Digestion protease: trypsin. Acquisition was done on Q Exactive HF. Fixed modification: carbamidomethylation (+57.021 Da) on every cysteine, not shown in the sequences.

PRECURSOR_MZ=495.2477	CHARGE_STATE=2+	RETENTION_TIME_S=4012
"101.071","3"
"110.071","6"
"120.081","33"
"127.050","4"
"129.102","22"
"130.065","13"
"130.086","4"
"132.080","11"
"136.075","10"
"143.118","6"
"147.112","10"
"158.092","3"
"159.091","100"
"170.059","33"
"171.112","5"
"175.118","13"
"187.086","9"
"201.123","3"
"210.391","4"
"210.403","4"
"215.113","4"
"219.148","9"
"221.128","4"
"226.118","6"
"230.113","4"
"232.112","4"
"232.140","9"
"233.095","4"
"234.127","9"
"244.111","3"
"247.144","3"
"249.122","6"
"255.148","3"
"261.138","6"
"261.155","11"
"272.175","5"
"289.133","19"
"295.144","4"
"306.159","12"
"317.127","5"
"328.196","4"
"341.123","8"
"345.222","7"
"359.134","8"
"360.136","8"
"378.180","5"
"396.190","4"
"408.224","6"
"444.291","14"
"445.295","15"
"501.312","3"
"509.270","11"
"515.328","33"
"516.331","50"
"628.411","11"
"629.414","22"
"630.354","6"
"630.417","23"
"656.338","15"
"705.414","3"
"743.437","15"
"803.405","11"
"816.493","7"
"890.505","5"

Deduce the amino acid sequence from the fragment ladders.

The precursor sits at m/z 495.2477 with charge 2+, so the neutral mass is 988.481 Da.

y series (read from the C-terminus; start 19.018, water plus a proton):
y1 147.112: +128.094 = K
y2 261.155: +114.043 = N
y3 408.224: +147.069 = F
y4 509.270: +101.046 = T
y5 656.338: +147.068 = F
y6 803.405: +147.067 = F
Mass difference, last y ion to MH+: 186.08 = W

WFFTFNK, calculated mass 988.481 Da, is the peptide that was matched.

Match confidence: very high, 99%
Labelled peaks:
m/z 120.081: imm F
m/z 129.102: y1-H2O
m/z 130.086: y1-NH3
m/z 147.112: y1
m/z 159.091: imm W
m/z 261.155: y2
m/z 306.159: a2
m/z 378.180: int FFT-H2O
m/z 396.190: int FFT
m/z 408.224: y3
m/z 509.270: y4
m/z 656.338: y5
m/z 803.405: y6
Probably mixed in: GDWLAVIGR, charge 2, m/z 493.77; its peaks: y1 175.118, y2 232.140, y3 345.222, b3 359.134, y4 444.291, y5 515.328, y6 628.411